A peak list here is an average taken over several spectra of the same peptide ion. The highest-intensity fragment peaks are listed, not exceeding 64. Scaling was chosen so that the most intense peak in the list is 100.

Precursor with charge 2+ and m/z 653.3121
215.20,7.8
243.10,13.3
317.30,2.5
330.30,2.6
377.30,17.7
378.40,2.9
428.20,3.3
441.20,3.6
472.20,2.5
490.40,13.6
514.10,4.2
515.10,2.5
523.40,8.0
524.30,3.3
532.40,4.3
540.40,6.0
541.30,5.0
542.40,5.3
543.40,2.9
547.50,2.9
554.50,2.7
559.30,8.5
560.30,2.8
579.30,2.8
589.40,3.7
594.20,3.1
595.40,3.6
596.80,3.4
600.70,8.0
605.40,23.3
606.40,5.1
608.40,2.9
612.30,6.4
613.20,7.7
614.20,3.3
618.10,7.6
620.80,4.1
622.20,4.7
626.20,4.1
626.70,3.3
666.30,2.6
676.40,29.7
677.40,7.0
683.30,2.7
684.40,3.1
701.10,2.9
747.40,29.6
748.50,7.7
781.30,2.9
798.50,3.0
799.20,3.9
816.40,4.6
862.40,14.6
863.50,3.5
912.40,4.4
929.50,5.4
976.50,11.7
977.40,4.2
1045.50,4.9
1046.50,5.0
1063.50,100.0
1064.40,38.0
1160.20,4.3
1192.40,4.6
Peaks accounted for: 215.20 = a_2, 243.10 = b_2, 330.30 = b_3, 377.30 = y_3, 378.40 = y_3 isotope, 490.40 = y_4, 542.40 = b_5-NH3, 559.30 = b_5, 560.30 = b_5 isotope, 596.80 = y_11++, 605.40 = y_5, 606.40 = y_5 isotope, 612.30 = b_6-H2O, 613.20 = b_6-NH3, 614.20 = b_6-NH3 isotope, 676.40 = y_6, 677.40 = y_6 isotope, 683.30 = b_7-H2O, 684.40 = b_7-NH3, 747.40 = y_7, 748.50 = y_7 isotope, 816.40 = b_8, 862.40 = y_8, 863.50 = y_8 isotope, 912.40 = b_9-NH3, 929.50 = b_9, 976.50 = y_9, 977.40 = y_9 isotope, 1045.50 = y_10-H2O, 1046.50 = y_10-NH3, 1063.50 = y_10, 1064.40 = y_10 isotope
First choice: IESNDAADITEK, 0.99
PTMs: none; Theoretical neutral mass: 1304.6096 Da; Explained intensity: 76%; Backbone bonds with an ion: 9 of 11; Source protein: Twinfilin (twf1, O94399); Protein's organism: Schizosaccharomyces pombe

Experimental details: Sample source (organism): Schizosaccharomyces pombe. For these spectra the fragmentation method was CID. Fragment masses are of low resolution, good to about 0.5 m/z.